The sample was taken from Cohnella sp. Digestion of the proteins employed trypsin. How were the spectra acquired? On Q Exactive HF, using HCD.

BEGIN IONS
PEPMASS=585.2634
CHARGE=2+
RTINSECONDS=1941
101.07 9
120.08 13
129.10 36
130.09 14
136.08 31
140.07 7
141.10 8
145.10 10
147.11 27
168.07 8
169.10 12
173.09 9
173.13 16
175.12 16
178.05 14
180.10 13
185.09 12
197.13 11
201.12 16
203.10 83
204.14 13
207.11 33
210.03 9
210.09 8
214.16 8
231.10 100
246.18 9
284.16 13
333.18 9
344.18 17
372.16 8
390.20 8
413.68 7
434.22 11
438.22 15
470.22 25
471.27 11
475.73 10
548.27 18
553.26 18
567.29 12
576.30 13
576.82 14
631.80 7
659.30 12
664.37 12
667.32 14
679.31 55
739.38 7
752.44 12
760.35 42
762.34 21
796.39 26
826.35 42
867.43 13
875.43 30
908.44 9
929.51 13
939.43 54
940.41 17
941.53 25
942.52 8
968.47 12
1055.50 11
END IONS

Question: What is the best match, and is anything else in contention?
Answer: {"TELM[+15.9949]MNTGEK": 0.98}

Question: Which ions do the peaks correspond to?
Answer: y1-H2O (129.10) | y1-NH3 (130.09) | y1 (147.11) | a2 (203.10) | b2 (231.10) | y3 (333.18) | b3 (344.18) | y7++ (413.68) | y4 (434.22) | y8-CH4SO++ (438.22) | y8++ (470.22) | y5 (548.27) | parent-CH4SO++ (553.26) | y6 (679.31) | y7-CH4SO (762.34) | y7 (826.35) | y8-CH4SO (875.43) | y8 (939.43)